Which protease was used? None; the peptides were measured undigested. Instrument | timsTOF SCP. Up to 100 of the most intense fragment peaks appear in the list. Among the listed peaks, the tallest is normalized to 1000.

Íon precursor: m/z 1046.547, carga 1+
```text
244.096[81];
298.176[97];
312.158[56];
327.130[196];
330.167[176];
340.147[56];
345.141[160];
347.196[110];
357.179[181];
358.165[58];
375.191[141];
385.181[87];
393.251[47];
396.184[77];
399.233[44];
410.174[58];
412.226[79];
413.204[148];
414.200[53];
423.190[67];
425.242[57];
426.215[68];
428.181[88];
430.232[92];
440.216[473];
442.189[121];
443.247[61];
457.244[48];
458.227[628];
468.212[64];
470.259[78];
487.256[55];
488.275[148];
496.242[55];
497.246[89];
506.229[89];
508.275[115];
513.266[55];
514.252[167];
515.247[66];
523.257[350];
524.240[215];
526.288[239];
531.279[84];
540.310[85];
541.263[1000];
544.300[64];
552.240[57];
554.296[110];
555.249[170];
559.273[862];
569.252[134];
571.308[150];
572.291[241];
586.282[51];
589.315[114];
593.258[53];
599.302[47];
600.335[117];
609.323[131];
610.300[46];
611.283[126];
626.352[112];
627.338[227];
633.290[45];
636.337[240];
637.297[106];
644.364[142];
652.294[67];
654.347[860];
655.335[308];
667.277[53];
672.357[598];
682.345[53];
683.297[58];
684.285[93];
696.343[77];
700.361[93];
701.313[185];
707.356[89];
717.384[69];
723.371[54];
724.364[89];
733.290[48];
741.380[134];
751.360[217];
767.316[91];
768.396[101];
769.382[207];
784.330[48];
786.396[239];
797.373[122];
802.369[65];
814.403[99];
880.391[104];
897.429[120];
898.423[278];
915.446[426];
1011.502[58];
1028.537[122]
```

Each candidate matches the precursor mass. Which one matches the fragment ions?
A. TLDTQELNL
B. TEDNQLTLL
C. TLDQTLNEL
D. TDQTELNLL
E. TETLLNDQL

Answer: C, TLDQTLNEL.

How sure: 0.99
Ion assignments:
  244.096 internal DQ
  327.130 internal DQT-H2O
  330.167 b3
  345.141 internal DQT
  357.179 y3-H2O
  375.191 y3
  430.232 a4
  440.216 b4-H2O
  457.244 internal QTLN
  458.227 b4
  470.259 y4-H2O
  488.275 y4
  531.279 a5
  541.263 b5-H2O
  559.273 b5
  571.308 y5-H2O
  572.291 y5-NH3
  589.315 y5
  644.364 a6
  654.347 b6-H2O
  655.335 b6-NH3
  672.357 b6
  700.361 y6-NH3
  717.384 y6
  768.396 b7-H2O
  769.382 b7-NH3
  786.396 b7
  814.403 y7-H2O
  897.429 b8-H2O
  898.423 b8-NH3
  915.446 b8
  1028.537 precursor-H2O